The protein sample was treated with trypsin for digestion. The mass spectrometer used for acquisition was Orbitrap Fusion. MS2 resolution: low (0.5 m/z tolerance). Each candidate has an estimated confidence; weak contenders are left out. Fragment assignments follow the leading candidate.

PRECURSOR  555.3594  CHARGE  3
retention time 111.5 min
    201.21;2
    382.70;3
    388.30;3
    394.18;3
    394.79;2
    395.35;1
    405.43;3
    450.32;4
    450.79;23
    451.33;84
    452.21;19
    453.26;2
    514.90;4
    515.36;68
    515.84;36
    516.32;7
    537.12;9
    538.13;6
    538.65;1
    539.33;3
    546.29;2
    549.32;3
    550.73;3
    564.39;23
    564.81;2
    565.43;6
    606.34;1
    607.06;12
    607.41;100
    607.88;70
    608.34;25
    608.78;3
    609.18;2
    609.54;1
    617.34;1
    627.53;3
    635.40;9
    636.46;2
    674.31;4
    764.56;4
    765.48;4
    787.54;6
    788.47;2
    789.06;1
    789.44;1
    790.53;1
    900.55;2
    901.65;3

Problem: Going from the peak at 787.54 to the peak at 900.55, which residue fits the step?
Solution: The match is leucine or isoleucine (L/I): gap 113.01, residue mass 113.08.

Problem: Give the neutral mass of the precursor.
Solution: It is 1663.056 Da, since (m/z − 1.00728) × 3 gives that value.

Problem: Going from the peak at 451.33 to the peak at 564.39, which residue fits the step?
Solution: Gap of 113.06 observed, consistent with residue mass 113.08 for leucine or isoleucine (L/I).

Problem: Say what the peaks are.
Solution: 451.33 [y_1 +K[+304.2071]], 564.39 [y_2 +L], 635.40 [y_3 +A], 764.56 [y_4 +E], 382.70 [y_4++], 674.31 [b_3 +[+304.2071]-LQQ], 787.54 [b_4 +L], 394.18 [b_4++], 900.55 [b_5 +I], 450.79 [b_5++], 515.36 [b_6++ +E], 607.41 [b_8++ +AL], 452.21 [y_1 isotope], 636.46 [y_3 isotope], 788.47 [b_4 isotope]

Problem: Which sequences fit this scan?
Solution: [+304.2071]-LQQLIEALK[+304.2071]
Confidence: confident, 99%

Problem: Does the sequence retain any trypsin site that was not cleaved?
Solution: Missed sites: 0.